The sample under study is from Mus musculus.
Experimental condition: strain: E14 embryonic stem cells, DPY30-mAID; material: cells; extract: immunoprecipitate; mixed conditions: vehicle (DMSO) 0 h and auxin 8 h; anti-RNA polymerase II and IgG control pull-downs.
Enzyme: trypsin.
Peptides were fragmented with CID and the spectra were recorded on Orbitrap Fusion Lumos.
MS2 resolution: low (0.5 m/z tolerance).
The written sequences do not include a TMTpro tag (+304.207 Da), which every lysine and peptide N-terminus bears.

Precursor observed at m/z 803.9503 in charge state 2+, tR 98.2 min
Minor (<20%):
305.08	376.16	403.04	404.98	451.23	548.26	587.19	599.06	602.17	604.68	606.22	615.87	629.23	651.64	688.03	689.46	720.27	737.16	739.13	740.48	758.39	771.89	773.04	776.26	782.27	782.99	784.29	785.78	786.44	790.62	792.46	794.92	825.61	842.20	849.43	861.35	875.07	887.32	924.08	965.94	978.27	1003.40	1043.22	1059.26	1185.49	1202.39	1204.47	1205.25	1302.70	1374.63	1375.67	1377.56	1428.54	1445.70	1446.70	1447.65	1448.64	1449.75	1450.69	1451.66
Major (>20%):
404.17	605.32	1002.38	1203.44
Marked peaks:
a1	376.16
b1	404.17
b1 13C	404.98
y1	451.23
y2	548.26
y3-H2O	587.19
y8++	602.17
y3	605.32
y3 13C	606.22
b3	629.23
y4	720.27
b4	758.39
precursor-H2O++	794.92
y5	849.43
b5	887.32
y6	978.27
b6	1002.38
b6 13C	1003.40
y8-H2O	1185.49
y8	1203.44
y8 13C	1204.47
Likeliest peptide: VPQQ(deam)EDGPK
Est. probability: 95%
Modifications: deamidation on Q4
Calculated mass: 1605.8859 Da
Intensity explained: 73%
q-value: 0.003
Protein's organism: Mus musculus